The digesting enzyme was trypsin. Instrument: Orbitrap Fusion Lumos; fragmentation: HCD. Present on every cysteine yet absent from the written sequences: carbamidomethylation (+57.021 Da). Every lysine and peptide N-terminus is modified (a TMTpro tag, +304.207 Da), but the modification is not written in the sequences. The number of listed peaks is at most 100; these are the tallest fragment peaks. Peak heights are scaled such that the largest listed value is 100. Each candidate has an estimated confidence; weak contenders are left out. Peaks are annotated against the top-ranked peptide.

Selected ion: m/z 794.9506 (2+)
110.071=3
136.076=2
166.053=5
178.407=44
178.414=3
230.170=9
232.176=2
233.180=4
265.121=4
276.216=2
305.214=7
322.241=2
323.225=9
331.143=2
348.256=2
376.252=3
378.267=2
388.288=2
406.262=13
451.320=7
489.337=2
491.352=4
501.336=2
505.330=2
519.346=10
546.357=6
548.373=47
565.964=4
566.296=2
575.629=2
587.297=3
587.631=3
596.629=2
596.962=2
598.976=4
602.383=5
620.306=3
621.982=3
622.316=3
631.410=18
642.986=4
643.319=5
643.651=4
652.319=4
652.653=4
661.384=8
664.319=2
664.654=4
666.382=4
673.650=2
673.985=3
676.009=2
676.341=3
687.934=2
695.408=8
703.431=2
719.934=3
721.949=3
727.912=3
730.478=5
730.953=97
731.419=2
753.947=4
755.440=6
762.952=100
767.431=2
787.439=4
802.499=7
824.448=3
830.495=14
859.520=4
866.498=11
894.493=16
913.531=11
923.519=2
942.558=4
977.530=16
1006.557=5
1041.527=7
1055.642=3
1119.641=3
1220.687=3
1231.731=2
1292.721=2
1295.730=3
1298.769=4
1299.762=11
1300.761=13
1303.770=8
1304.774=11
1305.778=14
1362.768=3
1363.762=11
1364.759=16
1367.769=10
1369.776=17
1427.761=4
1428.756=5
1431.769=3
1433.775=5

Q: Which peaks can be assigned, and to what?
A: 451.320: y1 +K; 548.373: y2 +P; 695.408: y3 +M(+15.99); 923.519: y5 +EV; 406.262: b1 +T; 519.346: b2 +L; 666.382: b3 +M(+15.99); 894.493: b5 +EV; 1041.527: b6 +M(+15.99); 631.410: y3-CH4SO; 730.478: y4-CH4SO; 859.520: y5-CH4SO; 1006.557: y6-CH4SO; 1119.641: y7-CH4SO; 501.336: b2-H2O; 602.383: b3-CH4SO; 830.495: b5-CH4SO; 977.530: b6-CH4SO; 378.267: a1; 491.352: a2; 866.498: a5; 762.952: prec-CH4SO²⁺; 305.214: whole tag

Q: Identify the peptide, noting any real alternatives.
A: TLM(+15.99)EVM(+15.99)PK
Assignment confidence: 0.99
Not ruled out: none

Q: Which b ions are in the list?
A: b1, b2, b3, b5 and b6.

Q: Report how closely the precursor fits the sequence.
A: The expected m/z is 794.9503, making the error +0.3 ppm.

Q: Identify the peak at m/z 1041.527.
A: The annotation at m/z 1041.527 is b6, which stands for the first 6 residues (TLMEVM), charge 1+.